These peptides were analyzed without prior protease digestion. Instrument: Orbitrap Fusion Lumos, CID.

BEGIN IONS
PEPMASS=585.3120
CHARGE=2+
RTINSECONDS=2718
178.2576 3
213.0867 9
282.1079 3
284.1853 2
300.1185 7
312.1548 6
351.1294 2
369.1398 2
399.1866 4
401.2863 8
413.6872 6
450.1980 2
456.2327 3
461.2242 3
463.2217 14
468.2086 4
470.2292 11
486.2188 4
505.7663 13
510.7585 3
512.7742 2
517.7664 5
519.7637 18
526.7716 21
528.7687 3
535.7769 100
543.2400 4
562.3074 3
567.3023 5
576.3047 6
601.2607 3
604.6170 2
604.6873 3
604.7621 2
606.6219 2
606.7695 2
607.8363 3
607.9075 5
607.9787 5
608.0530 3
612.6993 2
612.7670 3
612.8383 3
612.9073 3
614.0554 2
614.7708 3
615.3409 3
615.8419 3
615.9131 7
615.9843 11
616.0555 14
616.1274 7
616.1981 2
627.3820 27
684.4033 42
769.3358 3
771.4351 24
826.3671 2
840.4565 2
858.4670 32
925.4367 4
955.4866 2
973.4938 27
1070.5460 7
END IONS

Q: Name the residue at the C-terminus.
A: Residue: leucine or isoleucine (L/I).

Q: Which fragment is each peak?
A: 401.2863: y3 +RIL, 627.3820: y5 +PE, 684.4033: y6 +G, 771.4351: y7 +S, 858.4670: y8 +S, 973.4938: y9 +D, 1070.5460: y10 +P, 535.7769: y10++, 312.1548: b3 +VPD, 399.1866: b4 +S, 486.2188: b5 +S, 543.2400: b6 +G, 769.3358: b8 +PE, 925.4367: b9 +R, 463.2217: b9++, 519.7637: b10++ +I, 840.4565: y8-H2O, 955.4866: y9-H2O, 526.7716: y10-H2O++, 468.2086: b5-H2O, 510.7585: b10-H2O++, 576.3047: parent-H2O++, 213.0867: internal PD, 282.1079: internal PDS-H2O, 300.1185: internal PDS

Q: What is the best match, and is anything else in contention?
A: VPDSSGPERIL
Reliability: secure
Also possible: none

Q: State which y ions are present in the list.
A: y3, y5, y6, y7, y8, y9 and y10.

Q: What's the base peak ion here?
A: The peak at m/z 535.7769 is the ion y10++, which here means the last 10 residues (PDSSGPERIL), charge 2+.

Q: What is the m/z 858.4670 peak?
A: At m/z 858.4670 the ion is y8, which denotes the last 8 residues (SSGPERIL), charge 1+.